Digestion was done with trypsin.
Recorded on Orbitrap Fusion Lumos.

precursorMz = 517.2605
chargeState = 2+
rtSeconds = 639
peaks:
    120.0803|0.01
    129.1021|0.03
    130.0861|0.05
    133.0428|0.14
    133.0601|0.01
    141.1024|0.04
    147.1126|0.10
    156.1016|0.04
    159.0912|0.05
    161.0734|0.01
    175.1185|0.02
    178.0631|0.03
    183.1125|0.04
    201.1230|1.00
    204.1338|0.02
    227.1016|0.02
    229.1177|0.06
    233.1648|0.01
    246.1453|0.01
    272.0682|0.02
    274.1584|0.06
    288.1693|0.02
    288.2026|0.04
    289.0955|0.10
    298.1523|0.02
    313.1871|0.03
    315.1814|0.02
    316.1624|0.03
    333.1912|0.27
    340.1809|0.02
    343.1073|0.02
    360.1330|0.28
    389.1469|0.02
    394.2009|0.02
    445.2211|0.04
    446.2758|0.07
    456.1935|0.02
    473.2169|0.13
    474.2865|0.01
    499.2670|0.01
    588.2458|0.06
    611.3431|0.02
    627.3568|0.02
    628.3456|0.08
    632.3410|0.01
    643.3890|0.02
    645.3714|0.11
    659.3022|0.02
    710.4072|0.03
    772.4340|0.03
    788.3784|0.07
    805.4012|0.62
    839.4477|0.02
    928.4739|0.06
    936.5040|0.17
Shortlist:
1. DIC[+57.0215]QAIWK, confident
Elemental formula: C46H72N12O13S | Precursor error: +0.2 ppm | Explained intensity: 78% | Bond coverage: 5 of 7 | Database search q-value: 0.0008 | Residues whose order the peaks leave open: D1-I2, Q4-A5
Labelled peaks: 129.1021 -> y1-H2O; 130.0861 -> y1-NH3; 133.0428 -> Imm-C(cam); 147.1126 -> y1; 159.0912 -> Imm-W; 201.1230 -> a2; 229.1177 -> b2; 289.0955 -> internal C[+57.0215]Q; 313.1871 -> internal QAI; 315.1814 -> y2-H2O; 316.1624 -> y2-NH3; 333.1912 -> y2; 360.1330 -> internal C[+57.0215]QA; 389.1469 -> b3; 446.2758 -> y3; 473.2169 -> internal IC[+57.0215]QA; 499.2670 -> internal QAIW; 588.2458 -> b5; 628.3456 -> y5-NH3; 645.3714 -> y5; 788.3784 -> y6-NH3; 805.4012 -> y6